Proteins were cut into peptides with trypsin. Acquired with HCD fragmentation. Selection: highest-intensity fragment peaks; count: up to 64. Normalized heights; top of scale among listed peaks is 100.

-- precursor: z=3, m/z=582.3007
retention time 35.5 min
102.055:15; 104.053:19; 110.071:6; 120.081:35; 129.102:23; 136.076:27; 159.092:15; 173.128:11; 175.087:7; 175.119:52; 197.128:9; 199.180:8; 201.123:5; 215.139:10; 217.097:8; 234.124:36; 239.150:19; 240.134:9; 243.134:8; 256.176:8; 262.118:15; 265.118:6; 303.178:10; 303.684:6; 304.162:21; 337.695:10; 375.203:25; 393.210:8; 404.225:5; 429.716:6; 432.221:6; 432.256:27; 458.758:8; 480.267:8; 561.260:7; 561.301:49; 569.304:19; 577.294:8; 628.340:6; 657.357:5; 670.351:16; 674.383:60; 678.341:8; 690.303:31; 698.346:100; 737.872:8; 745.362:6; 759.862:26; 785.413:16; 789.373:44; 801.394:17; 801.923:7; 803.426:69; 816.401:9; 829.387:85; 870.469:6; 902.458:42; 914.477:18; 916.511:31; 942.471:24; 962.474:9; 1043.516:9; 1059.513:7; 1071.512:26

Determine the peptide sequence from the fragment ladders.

Given a precursor m/z of 582.3007 and a charge of 3+, the neutral mass equals 1743.880 Da.

The y ions, taken from the C-terminus, build up from water plus a proton (19.018):
y1 175.119: +156.101 = R
y2 304.162: +129.043 = E
y3 432.256: +128.094 = K
y4 561.301: +129.045 = E
y5 674.383: +113.082 = L/I
y6 803.426: +129.043 = E
y7 916.511: +113.085 = L/I
The gap from the last y ion to the whole peptide (MH+) is 828.38, which corresponds to a gap of unknown composition

b series from the N-terminal end, starting value H+ (1.007):
b2 256.176: +255.169 = a gap that fits R + V (order open)
b? 569.304: +313.128 = a gap of unknown composition
b? 698.346: +129.042 = E
b? 829.387: +131.041 = M
b? 942.471: +113.084 = L/I
b? 1071.512: +129.041 = E

These steps get as far as <255.169><313.128>EMLELEKER, leaving the gaps open. Mass does not tell L from I, so L stands for either.

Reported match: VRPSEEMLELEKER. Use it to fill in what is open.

VR weighs 255.170, for the gap of 255.169.
PSE weighs 313.127, for the gap of 313.128.
The peptide's calculated mass is 1743.883 Da.

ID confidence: firm
Matched peaks:
m/z 698.346: b6
m/z 829.387: b7
m/z 803.426: y6
m/z 674.383: y5
m/z 175.119: y1
m/z 561.301: y4
m/z 120.081: b2-NH3++
m/z 916.511: y7
m/z 432.256: y3
m/z 1071.512: b9
m/z 942.471: b8
m/z 304.162: y2
m/z 569.304: b5
m/z 239.150: b2-NH3
m/z 104.053: immonium M
m/z 914.477: a8
m/z 801.394: a7
m/z 785.413: y6-H2O
m/z 670.351: a6
m/z 102.055: immonium E
m/z 215.139: int(LE-CO)
m/z 337.695: y5++
m/z 1043.516: a9
m/z 393.210: y6-H2O++
m/z 256.176: b2
m/z 458.758: y7++
m/z 243.134: int(LE)
m/z 745.362: y12++
m/z 657.357: y5-NH3